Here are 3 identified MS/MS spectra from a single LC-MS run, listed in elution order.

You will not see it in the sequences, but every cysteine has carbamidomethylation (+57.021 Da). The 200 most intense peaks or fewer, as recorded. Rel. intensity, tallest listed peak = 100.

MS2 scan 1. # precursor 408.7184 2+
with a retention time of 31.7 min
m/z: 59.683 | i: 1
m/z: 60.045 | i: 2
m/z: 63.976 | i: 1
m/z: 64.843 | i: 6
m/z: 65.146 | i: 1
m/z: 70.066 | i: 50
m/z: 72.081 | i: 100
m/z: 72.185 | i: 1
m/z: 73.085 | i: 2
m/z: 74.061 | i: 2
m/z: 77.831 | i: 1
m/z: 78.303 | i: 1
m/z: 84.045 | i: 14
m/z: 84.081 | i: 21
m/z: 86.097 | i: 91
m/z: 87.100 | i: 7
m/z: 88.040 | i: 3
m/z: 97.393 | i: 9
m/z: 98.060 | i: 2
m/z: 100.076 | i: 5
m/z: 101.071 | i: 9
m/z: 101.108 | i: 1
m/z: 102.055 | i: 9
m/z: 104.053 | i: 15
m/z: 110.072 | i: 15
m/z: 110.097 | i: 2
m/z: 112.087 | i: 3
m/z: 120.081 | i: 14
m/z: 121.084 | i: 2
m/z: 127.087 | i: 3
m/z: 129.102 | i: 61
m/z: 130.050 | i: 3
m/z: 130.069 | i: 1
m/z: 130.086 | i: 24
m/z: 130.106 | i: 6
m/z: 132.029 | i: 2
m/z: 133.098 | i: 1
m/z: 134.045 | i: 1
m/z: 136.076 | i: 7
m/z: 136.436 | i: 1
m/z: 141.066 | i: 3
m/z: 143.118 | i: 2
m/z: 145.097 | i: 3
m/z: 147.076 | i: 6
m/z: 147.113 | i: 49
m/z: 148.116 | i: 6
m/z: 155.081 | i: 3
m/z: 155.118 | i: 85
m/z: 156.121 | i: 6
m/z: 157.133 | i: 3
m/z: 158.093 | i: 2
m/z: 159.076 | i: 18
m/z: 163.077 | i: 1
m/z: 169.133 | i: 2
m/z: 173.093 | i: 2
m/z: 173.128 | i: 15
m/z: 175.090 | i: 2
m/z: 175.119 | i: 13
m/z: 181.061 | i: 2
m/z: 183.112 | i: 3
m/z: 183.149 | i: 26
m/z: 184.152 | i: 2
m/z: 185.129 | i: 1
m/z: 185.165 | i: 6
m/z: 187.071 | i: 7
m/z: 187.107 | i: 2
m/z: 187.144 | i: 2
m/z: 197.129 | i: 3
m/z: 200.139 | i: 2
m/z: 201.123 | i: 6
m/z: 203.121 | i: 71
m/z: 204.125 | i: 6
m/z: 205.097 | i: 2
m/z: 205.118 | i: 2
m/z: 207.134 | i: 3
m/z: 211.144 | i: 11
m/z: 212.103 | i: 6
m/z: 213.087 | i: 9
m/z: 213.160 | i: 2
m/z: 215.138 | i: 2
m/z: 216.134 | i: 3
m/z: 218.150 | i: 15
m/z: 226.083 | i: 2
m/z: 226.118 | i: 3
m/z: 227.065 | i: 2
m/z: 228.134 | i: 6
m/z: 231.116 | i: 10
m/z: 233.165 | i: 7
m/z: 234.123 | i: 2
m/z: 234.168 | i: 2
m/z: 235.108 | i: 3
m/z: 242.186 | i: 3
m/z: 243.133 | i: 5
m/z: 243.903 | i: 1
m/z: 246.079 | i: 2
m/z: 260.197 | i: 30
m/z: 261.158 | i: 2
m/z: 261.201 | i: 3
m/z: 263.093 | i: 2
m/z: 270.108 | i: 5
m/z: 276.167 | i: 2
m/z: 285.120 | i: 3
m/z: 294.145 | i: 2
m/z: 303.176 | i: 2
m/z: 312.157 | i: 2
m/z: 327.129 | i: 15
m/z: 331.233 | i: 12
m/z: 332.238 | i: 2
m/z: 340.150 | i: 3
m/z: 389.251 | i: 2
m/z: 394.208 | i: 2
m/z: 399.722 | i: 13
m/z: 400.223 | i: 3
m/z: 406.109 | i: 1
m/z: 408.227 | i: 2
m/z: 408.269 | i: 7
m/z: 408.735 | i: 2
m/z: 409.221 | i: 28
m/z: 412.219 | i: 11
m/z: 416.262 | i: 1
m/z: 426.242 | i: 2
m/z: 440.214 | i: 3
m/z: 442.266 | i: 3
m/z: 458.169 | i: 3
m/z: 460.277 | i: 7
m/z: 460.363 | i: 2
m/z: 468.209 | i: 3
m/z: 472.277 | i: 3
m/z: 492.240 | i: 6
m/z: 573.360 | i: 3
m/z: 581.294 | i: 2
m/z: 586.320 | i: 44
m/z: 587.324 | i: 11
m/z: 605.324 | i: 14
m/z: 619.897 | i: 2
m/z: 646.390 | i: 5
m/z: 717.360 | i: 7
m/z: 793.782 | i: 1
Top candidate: VMGGPDIK
Reliability: good, 90%
Precursor error: +1.4 ppm
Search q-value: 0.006
Measured neutral mass: 815.422 Da
Ions assigned: [(72.081, "imm. V"), (86.097, "imm. L/I"), (203.121, "a2"), (129.102, "y1-H2O"), (70.066, "imm. P"), (147.113, "y1"), (586.320, "y6"), (260.197, "y2"), (130.086, "y1-NH3"), (84.081, "imm. K-NH3"), (104.053, "imm. M"), (327.129, "int(GGPD)"), (587.324, "y6 13C"), (231.116, "b2"), (213.087, "int(PD)"), (717.360, "y7"), (87.100, "imm. L/I 13C"), (148.116, "y1 13C"), (204.125, "a2 13C"), (212.103, "int(GGP)"), (270.108, "int(GPD)"), (155.081, "int(GP)"), (127.087, "int(GP-CO)"), (88.040, "imm. D"), (472.277, "y4"), (242.186, "y2-H2O"), (261.201, "y2 13C"), (73.085, "imm. V 13C"), (101.108, "imm. K")]

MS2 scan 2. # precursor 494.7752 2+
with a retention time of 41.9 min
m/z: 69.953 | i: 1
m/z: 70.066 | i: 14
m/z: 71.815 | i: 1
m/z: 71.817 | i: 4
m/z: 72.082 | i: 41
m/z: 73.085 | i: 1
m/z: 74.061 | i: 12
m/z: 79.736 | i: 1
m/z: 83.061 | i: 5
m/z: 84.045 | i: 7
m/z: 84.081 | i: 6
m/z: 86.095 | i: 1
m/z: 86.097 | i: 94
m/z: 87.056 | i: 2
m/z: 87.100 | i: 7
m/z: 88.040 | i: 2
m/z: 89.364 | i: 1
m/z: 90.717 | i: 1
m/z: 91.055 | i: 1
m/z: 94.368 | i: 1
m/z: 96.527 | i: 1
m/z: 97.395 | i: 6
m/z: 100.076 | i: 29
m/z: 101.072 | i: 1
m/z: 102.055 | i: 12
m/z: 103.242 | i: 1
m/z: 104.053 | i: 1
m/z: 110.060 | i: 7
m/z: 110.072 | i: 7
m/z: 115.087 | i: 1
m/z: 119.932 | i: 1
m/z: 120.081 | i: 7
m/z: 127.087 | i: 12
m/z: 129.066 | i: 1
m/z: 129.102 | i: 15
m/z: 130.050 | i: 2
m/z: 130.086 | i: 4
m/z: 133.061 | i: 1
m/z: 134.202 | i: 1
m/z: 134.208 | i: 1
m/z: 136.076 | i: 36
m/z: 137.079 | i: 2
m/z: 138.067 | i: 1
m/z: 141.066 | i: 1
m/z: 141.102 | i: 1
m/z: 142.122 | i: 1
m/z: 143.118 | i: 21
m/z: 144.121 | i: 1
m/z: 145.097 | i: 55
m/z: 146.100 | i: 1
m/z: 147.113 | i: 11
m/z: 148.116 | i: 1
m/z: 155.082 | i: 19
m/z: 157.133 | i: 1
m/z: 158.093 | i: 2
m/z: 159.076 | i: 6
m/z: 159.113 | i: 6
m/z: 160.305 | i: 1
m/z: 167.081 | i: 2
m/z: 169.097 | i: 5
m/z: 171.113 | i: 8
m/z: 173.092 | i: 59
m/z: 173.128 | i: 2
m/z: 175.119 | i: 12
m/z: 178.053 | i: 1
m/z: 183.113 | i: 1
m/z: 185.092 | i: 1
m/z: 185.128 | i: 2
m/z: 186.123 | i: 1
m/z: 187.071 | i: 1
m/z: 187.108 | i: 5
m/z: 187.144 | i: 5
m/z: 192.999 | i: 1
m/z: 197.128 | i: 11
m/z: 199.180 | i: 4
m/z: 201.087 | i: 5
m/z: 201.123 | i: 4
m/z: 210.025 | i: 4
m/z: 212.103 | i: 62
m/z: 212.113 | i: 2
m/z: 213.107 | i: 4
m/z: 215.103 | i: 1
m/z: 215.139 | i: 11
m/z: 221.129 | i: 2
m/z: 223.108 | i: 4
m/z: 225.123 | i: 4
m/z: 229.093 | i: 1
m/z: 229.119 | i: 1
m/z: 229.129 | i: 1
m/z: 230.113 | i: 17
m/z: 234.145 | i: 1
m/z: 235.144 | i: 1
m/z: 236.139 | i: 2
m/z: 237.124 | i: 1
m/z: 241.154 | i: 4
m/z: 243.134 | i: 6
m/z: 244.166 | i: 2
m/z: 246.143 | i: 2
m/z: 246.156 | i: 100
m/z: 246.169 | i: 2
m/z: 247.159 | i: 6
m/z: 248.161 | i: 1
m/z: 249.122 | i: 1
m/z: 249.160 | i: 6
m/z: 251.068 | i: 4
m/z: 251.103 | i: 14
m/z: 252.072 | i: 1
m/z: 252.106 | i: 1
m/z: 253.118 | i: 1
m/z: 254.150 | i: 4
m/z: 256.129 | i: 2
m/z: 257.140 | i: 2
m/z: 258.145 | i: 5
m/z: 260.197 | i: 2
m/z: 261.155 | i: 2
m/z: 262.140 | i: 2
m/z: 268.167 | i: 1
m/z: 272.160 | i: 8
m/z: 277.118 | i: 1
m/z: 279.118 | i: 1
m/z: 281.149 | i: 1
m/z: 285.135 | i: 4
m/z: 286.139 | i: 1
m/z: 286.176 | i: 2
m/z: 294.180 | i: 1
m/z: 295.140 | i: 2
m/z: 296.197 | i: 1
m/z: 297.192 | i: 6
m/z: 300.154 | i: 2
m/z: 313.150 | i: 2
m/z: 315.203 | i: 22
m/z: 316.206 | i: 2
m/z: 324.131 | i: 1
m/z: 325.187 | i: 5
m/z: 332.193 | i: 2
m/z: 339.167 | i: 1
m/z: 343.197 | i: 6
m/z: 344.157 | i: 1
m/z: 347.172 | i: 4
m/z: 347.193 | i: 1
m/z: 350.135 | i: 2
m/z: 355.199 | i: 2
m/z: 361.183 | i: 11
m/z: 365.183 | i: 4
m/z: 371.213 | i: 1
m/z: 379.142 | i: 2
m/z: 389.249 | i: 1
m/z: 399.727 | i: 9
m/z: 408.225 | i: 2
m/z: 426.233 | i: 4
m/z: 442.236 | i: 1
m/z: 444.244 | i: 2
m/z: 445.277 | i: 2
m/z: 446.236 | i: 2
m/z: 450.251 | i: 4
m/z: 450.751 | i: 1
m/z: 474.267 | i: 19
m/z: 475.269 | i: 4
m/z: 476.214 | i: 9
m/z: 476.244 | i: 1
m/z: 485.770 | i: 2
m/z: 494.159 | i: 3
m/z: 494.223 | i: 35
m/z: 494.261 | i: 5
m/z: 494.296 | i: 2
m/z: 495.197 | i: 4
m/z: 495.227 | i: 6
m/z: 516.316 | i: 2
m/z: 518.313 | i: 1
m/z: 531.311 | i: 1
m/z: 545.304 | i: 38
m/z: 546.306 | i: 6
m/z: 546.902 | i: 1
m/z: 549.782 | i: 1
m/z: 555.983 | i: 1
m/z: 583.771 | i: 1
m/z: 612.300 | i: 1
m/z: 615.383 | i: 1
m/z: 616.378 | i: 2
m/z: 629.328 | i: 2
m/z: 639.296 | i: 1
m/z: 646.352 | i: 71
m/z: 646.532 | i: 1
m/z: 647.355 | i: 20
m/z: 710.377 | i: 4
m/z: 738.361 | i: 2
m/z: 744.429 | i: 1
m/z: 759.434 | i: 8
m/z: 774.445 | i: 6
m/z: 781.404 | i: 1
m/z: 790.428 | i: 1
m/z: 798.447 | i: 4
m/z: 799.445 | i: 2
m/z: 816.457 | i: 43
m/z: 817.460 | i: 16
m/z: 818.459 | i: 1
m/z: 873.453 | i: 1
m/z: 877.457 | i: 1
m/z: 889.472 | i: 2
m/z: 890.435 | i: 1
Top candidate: ATGLTALDAR
Reliability: firm, 99%
Precursor error: +0.9 ppm
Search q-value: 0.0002
Measured neutral mass: 987.536 Da
Ions assigned: [(246.156, "y2"), (86.097, "imm. L/I"), (646.352, "y6"), (212.103, "b3-H2O"), (173.092, "b2"), (145.097, "a2"), (816.457, "y8"), (545.304, "y5"), (315.203, "a4"), (143.118, "int(GL-CO)"), (647.355, "y6 13C"), (474.267, "y4"), (155.082, "b2-H2O"), (230.113, "b3"), (817.460, "y8 13C"), (74.061, "imm. T"), (175.119, "y1"), (215.139, "int(LT)"), (361.183, "y3"), (197.128, "int(LT-H2O)"), (399.727, "y8-H2O^2+"), (759.434, "y7"), (272.160, "int(TGL)"), (171.113, "int(GL)"), (87.100, "imm. L/I 13C"), (159.076, "int(TG)"), (247.159, "y2 13C"), (546.306, "y5 13C"), (343.197, "b4"), (187.144, "int(LT-CO)"), (325.187, "b4-H2O"), (254.150, "int(TGL-H2O)"), (201.123, "int(LD-CO)"), (798.447, "y8-H2O"), (475.269, "y4 13C"), (450.251, "y9-H2O^2+"), (213.107, "b3-H2O 13C"), (426.233, "b5-H2O"), (88.040, "imm. D"), (444.244, "b5"), (316.206, "a4 13C"), (158.093, "y1-NH3"), (485.770, "prec-H2O^2+"), (300.154, "int(ALD)"), (286.176, "int(LTA)"), (799.445, "y8-H2O 13C"), (629.328, "y6-NH3"), (185.128, "int(AL)"), (450.751, "y9-H2O^2+ 13C"), (229.119, "int(LD)"), (141.066, "int(TG-H2O)"), (371.213, "y7-H2O^2+"), (157.133, "int(AL-CO)"), (229.129, "y2-NH3"), (187.071, "int(DA)"), (344.157, "y3-NH3"), (248.161, "y2 13C2"), (146.100, "a2 13C"), (818.459, "y8 13C2"), (268.167, "int(LTA-H2O)"), (144.121, "int(GL-CO) 13C")]

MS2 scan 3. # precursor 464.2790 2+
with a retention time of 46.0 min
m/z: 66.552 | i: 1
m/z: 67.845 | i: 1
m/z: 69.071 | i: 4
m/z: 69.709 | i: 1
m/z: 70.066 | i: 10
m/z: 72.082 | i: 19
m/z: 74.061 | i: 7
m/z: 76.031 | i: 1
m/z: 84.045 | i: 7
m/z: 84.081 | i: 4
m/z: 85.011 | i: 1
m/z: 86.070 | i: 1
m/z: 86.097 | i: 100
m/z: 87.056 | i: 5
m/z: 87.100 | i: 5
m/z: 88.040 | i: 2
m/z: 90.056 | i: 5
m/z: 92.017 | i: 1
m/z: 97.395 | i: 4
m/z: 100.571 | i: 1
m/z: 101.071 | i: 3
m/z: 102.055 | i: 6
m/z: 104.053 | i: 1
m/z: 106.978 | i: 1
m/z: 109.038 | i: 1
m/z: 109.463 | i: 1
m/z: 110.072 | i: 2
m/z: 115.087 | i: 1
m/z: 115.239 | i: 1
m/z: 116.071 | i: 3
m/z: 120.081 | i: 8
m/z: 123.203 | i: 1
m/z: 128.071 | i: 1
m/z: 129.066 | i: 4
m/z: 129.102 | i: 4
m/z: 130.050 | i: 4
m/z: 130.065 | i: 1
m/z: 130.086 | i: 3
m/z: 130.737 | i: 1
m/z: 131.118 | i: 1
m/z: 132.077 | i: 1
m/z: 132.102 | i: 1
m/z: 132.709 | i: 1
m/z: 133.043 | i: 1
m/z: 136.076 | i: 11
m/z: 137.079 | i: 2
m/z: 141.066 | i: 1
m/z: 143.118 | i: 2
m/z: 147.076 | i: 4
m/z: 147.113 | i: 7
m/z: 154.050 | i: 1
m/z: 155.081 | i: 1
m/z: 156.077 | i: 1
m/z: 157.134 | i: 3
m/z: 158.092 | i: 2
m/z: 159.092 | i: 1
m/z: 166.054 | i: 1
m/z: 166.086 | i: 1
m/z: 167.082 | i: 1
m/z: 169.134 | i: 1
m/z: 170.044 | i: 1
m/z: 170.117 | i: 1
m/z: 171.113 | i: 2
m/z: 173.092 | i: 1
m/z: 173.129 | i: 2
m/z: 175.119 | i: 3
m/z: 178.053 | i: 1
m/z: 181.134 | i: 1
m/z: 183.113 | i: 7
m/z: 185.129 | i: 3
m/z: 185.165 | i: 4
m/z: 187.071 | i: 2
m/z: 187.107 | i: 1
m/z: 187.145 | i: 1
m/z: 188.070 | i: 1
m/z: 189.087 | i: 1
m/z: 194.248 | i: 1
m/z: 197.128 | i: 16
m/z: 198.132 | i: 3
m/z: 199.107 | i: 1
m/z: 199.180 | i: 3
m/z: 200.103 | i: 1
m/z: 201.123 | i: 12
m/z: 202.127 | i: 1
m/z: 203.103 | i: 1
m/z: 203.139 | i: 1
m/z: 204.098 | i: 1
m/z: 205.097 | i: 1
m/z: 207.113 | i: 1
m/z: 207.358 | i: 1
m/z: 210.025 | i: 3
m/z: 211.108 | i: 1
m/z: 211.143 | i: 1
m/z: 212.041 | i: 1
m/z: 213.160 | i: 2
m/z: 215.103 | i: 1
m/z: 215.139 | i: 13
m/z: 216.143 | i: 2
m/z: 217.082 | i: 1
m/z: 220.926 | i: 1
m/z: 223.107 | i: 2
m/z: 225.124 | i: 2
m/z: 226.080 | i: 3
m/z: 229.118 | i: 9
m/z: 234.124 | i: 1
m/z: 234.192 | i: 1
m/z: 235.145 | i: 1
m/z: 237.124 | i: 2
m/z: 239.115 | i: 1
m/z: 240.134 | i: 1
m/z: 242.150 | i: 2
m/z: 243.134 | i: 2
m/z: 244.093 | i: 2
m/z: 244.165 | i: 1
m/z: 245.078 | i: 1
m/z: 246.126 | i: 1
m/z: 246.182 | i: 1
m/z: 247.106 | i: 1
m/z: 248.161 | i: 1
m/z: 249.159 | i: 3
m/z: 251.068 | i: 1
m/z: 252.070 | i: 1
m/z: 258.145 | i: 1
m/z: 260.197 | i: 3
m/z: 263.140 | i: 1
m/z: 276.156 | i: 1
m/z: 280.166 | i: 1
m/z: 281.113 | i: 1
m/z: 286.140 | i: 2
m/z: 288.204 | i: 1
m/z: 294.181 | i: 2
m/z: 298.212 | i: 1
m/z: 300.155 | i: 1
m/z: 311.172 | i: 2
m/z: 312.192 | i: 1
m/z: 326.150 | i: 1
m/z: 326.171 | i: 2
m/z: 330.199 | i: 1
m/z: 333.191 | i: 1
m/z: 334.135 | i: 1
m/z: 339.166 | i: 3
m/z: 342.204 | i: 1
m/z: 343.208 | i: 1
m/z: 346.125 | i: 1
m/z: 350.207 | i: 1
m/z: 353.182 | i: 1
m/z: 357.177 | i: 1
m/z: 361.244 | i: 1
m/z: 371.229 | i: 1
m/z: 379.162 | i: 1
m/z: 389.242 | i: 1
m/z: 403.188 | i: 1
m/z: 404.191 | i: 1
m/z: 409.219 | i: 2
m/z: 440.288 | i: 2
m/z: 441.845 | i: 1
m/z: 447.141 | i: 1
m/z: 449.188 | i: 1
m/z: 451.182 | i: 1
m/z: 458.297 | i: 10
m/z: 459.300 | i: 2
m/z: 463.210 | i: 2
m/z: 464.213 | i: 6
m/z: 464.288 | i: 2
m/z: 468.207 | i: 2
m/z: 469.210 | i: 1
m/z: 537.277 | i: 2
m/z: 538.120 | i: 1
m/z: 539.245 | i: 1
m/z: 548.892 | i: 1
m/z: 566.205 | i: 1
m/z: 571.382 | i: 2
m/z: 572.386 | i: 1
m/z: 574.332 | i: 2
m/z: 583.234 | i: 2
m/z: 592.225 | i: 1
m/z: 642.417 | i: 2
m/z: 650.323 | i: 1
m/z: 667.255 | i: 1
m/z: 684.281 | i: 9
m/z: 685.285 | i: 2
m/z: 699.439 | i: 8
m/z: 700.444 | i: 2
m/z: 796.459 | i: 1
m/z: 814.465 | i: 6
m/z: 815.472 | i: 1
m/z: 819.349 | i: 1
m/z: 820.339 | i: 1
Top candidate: IDGALPTIK
Reliability: firm, 99%
Precursor error: -0.3 ppm
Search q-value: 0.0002
Measured neutral mass: 926.543 Da
Ions assigned: [(86.097, "imm. L/I"), (197.128, "int(TI-H2O)"), (215.139, "int(TI)"), (201.123, "a2"), (458.297, "y4"), (70.066, "imm. P"), (229.118, "b2"), (699.439, "y7"), (147.113, "y1"), (74.061, "imm. T"), (814.465, "y8"), (87.100, "imm. L/I 13C"), (129.102, "y1-H2O"), (129.066, "int(GA)"), (84.081, "imm. K-NH3"), (101.071, "int(GA-CO)"), (260.197, "y2"), (185.129, "int(AL)"), (157.134, "int(AL-CO)"), (339.166, "b4-H2O"), (130.086, "y1-NH3"), (198.132, "int(TI-H2O) 13C"), (571.382, "y5"), (88.040, "imm. D"), (242.150, "int(GAL)"), (286.140, "b3"), (171.113, "int(PT-CO)"), (459.300, "y4 13C"), (440.288, "y4-H2O"), (700.444, "y7 13C"), (294.181, "int(LPT-H2O)"), (216.143, "int(TI) 13C"), (244.093, "int(DGA)"), (642.417, "y6"), (199.107, "int(PT)"), (258.145, "a3"), (357.177, "b4"), (796.459, "y8-H2O"), (572.386, "y5 13C"), (312.192, "int(LPT)"), (211.143, "int(LP)"), (211.108, "b2-H2O"), (815.472, "y8 13C"), (202.127, "a2 13C"), (361.244, "y3"), (187.145, "int(TI-CO)")]

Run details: Digestion: trypsin. Fragmentation: HCD; instrument: Q Exactive.